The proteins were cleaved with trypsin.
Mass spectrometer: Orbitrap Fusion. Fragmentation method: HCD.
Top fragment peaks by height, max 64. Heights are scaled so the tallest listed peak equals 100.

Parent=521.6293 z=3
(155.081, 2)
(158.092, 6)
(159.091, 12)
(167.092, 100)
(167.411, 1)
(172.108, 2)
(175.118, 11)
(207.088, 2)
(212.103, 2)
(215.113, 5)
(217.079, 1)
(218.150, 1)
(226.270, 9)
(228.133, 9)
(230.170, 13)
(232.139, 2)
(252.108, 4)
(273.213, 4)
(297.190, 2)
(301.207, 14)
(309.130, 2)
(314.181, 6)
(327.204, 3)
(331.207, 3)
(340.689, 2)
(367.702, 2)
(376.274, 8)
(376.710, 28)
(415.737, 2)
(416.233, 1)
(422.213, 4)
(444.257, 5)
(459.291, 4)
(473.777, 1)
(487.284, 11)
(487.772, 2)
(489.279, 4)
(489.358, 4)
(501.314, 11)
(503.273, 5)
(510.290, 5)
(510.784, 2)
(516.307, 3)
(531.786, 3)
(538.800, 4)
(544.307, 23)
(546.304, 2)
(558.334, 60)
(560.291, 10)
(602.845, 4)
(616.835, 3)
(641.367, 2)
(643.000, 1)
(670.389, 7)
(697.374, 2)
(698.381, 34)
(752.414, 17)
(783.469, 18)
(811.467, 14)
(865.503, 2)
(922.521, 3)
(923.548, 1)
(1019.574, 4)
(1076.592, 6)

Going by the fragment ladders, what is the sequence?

The precursor ion at m/z 521.6293 carries charge 3+, so its neutral mass is 1561.866 Da.

The y ions, taken from the C-terminus, build up from water plus a proton (19.018):
y1 175.118: +156.100 = R
y2 232.139: +57.021 = G
y3 331.207: +99.068 = V
y5 501.314: +170.107 = a gap, perhaps A + V, or G + L/I
y6 558.334: +57.020 = G
y7 752.414: +194.080 = H(+57.02)
y8 865.503: +113.089 = L/I
y9 922.521: +57.018 = G
y10 1019.574: +97.053 = P
y11 1076.592: +57.018 = G
Final y -> MH+: 486.28 = a gap, perhaps A + W, or E + Q, after taking off the terminal +229.16

The b ladder begins at 1.007 (a proton) and is read from the N-terminus:
b1 301.207: +300.200 = A with the terminal +229.16
b2 487.284: +186.077 = W
b3 544.307: +57.023 = G
b4 641.367: +97.060 = P
b5 698.381: +57.014 = G
b6 811.467: +113.086 = L/I

Combined: (tmt)-AWGPGLH(cam)G{170.107}VGR. These steps give only the mass of each gap. I and L are not distinguished.

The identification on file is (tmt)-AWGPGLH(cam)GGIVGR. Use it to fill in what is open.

- GI: calculated 170.106, observed 170.107
Calculated mass 1561.868 Da; observed 1561.866 Da.

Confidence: fairly confident
Assigned peaks:
y6 558.334
b5 698.381
y7++ 376.710
b3 544.307
a6 783.469
y7 752.414
b1 301.207
b6 811.467
cleaved tag 230.170
imm(W) 159.091
y1 175.118
b2 487.284
y5 501.314
b9++ 560.291
int. GGI 228.133
a5 670.389
y1-NH3 158.092
y3-NH3 314.181
y11 1076.592
b7++ 503.273
y10++ 510.290
y2-NH3 215.113
int. GLH(cam)G 422.213
int. H(cam)G 252.108
a1 273.213
y11++ 538.800
y10 1019.574
a2 459.291
b8++ 531.786
y3 331.207
y9 922.521
a3 516.307
int. GGIV 327.204
b10++ 616.835
int. GP 155.081
int. H(cam)GG 309.130
b4 641.367
int. GPG 212.103
y2 232.139
y8 865.503